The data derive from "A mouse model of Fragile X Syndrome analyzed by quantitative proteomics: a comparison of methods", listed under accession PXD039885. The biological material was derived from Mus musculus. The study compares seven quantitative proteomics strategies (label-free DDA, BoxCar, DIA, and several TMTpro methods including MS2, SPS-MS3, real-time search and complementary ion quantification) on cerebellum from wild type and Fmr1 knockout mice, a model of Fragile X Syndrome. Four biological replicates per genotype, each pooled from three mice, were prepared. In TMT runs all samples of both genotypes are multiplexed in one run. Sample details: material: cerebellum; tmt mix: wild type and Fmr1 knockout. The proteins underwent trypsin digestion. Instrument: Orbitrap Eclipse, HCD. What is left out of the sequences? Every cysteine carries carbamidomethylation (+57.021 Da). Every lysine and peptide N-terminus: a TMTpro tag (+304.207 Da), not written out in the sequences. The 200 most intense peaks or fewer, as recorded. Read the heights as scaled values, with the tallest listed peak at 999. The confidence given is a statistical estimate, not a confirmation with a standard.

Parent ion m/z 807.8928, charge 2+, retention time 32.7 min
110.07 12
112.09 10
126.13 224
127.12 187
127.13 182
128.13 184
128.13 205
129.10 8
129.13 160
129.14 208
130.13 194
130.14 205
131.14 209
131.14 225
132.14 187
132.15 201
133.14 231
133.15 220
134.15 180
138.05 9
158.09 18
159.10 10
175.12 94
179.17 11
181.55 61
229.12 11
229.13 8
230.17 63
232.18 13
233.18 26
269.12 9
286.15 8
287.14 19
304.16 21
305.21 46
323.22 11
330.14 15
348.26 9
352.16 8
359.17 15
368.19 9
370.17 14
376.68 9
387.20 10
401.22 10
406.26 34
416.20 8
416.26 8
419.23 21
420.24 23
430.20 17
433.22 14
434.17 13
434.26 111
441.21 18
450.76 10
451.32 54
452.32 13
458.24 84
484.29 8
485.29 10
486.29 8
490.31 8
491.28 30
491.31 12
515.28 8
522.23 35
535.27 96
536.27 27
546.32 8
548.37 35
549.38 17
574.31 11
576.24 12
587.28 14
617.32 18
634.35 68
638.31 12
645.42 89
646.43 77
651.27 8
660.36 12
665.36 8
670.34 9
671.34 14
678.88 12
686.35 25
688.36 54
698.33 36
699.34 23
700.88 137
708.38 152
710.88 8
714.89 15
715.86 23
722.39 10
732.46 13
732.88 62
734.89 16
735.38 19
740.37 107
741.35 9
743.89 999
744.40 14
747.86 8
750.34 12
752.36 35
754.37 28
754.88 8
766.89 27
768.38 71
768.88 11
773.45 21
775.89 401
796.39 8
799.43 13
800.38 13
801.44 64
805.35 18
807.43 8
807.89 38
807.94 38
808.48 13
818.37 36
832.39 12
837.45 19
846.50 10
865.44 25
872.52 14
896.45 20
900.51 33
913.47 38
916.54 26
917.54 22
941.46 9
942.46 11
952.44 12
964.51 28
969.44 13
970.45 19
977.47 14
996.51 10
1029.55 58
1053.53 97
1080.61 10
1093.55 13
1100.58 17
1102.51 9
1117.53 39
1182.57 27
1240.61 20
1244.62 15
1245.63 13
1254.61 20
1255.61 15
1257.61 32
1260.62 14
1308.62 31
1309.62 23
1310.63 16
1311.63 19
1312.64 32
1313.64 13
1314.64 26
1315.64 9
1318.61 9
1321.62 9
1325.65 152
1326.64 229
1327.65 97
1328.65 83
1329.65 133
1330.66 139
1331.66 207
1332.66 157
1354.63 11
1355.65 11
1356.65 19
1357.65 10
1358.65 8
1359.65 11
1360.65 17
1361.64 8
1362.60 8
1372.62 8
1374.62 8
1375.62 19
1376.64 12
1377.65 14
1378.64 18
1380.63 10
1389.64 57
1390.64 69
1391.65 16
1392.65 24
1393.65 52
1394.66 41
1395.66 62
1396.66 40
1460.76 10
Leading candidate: EGM(+15.99)NIVEAM(+15.99)ER (highly likely, 90%)
Molecular formula: C59[13C]7H112N16[15N]2O24S2 | Theoretical neutral mass: 1613.7714 Da | Precursor mass error: -0.2 ppm | Intensity explained: 47% | Protein: Peptidyl-prolyl cis-trans isomerase A (Ppia, P17742) | Residues: 134-144 | Precursor neutral mass: 1613.771 Da | Order taken from the database: A8-M9
Fragment matches: 175.12 (y1); 304.16 (y2); 522.23 (y4); 651.27 (y5); 750.34 (y6); 977.47 (y8); 434.26 (b1); 491.28 (b2); 638.31 (b3); 752.36 (b4); 865.44 (b5); 964.51 (b6); 1093.55 (b7); 1311.63 (b9); 158.09 (y1-NH3); 286.15 (y2-H2O); 287.14 (y2-NH3); 387.20 (y3-CH4SO); 434.17 (y3-NH3); 458.24 (y4-CH4SO); 587.28 (y5-CH4SO); 686.35 (y6-CH4SO); 799.43 (y7-CH4SO); 913.47 (y8-CH4SO); 1117.53 (y10-CH4SO); 574.31 (b3-CH4SO); 688.36 (b4-CH4SO); 801.44 (b5-CH4SO); 900.51 (b6-CH4SO); 1029.55 (b7-CH4SO); 1100.58 (b8-CH4SO); 406.26 (a1); 837.45 (a5); 775.89 (precursor-CH4SO++); 807.89 (precursor++); 112.09 (immonium R-NH3); 305.21 (intact tag); 126.13 (reporter); 127.12 (reporter); 127.13 (reporter); 128.13 (reporter); 128.13 (reporter); 129.13 (reporter); 129.14 (reporter); 130.13 (reporter); 130.14 (reporter); 131.14 (reporter); 131.14 (reporter); 132.14 (reporter); 132.15 (reporter); 133.14 (reporter); 133.15 (reporter); 134.15 (reporter)
Likely interfering peptide: DDYPSSPPK, 2+, precursor 807.44. Ions: 451.32 (y1); 535.27 (b2); 548.37 (y2); 645.42 (y3); 698.33 (b3); 732.46 (y4); 916.54 (y6); 969.44 (b6)